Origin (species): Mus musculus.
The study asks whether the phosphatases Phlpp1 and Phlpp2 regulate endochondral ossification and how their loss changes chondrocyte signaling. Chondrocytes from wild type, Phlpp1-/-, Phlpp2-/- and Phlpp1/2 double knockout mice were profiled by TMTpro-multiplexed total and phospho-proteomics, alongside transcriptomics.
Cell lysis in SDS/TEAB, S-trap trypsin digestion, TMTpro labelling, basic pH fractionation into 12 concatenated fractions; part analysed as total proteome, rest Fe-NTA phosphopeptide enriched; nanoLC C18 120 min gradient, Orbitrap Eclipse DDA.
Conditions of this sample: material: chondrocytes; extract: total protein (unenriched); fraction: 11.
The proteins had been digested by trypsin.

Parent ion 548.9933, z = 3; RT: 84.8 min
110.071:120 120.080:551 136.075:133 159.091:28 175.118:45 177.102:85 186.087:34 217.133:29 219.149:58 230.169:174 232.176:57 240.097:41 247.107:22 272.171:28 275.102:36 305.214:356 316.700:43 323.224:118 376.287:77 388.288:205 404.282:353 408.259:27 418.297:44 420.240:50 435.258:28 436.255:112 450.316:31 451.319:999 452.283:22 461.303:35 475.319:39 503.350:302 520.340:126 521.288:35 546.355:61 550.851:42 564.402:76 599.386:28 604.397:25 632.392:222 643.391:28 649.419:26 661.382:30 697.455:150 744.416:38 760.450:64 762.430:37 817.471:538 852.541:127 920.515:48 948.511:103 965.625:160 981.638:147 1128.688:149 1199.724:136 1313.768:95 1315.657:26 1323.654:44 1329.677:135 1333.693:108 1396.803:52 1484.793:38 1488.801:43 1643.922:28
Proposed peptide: (tmtpro)-VVEQGMFVK(tmtpro) - confident, 99%
PTMs: a TMTpro tag on the N-terminus and a TMTpro tag on K9; Elemental formula: C63[13C]14H127N13[15N]4O19S; Intensity explained: 53%; Observed mass: 1643.958 Da; Residues whose order the peaks leave open: F7-V8
Annotated peaks: {"120.080": "immonium F", "186.087": "QG internal", "305.214": "tag ion", "376.287": "a1", "404.282": "b1", "451.319": "y1", "503.350": "b2", "604.397": "a3", "632.392": "b3", "697.455": "y3", "760.450": "b4", "817.471": "b5", "920.515": "a6", "948.511": "b6"}